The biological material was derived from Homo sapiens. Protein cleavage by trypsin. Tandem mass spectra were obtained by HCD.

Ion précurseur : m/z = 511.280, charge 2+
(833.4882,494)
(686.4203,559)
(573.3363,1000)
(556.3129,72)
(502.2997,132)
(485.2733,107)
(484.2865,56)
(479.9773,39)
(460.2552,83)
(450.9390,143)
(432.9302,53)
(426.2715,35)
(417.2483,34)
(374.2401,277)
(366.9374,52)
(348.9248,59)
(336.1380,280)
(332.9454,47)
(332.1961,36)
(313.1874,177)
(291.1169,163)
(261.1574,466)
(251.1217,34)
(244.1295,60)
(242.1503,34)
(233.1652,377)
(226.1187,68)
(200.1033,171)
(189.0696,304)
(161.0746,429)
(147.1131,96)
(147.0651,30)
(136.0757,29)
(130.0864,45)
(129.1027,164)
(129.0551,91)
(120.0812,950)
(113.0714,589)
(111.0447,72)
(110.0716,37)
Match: GMFLAQINK
Est. probability: 0.99
PTMs: none; Molecular formula: C46H76N12O12S; Calculated monoisotopic mass: 1020.5426 Da; Taxon: Homo sapiens; Residues whose order the peaks leave open: G1-M2
Peak identities:
ion	m/z
immonium F	120.0812
y1-H2O+	129.1027
y1-NH3+	130.0864
y1+	147.1131
a2+	161.0746
b2+	189.0696
int AQ	200.1033
int QI	242.1503
y2-NH3+	244.1295
y2+	261.1574
int LAQ	313.1874
int FLA	332.1961
b3+	336.1380
y3+	374.2401
y7++	417.2483
int LAQI	426.2715
int FLAQ	460.2552
y4-H2O+	484.2865
y4-NH3+	485.2733
y4+	502.2997
y5-NH3+	556.3129
y5+	573.3363
y6+	686.4203
y7+	833.4882